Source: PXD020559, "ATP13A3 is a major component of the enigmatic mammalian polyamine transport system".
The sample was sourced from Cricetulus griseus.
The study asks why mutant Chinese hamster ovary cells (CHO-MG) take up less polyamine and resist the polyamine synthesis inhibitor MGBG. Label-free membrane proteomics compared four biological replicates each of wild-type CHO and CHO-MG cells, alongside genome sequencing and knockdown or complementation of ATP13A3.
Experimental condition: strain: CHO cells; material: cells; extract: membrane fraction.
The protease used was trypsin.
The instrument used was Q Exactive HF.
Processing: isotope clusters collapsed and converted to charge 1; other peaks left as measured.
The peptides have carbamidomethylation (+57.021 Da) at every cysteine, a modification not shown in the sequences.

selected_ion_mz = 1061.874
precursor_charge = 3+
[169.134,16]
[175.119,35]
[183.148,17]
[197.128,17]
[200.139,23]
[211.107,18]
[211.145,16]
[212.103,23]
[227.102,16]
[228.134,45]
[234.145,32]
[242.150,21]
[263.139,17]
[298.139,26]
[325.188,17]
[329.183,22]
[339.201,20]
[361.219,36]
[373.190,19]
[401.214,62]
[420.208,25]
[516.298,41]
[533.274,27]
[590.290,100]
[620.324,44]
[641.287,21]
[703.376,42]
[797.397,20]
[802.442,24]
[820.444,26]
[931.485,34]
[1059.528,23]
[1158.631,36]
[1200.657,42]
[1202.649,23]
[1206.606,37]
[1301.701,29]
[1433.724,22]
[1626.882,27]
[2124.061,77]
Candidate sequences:
1. NLTPVLDNLVQMIQDEDSPLQSLSLADSK (probable)
PTMs: none | Chemical formula: C136H227N35O50S | Calculated mass: 3182.6017 Da | Intensity explained: 28% | Bonds covered: 7 of 28 | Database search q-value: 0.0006
Peak assignments: 200.139: a2+; 211.107: b2-NH3+; 228.134: b2+; 234.145: y2+; 329.183: b3+; 339.201: int PLQ; 373.190: int QMI; 420.208: y4+; 620.324: y6+; 820.444: y8+; 931.485: y9-NH3+; 1158.631: y11+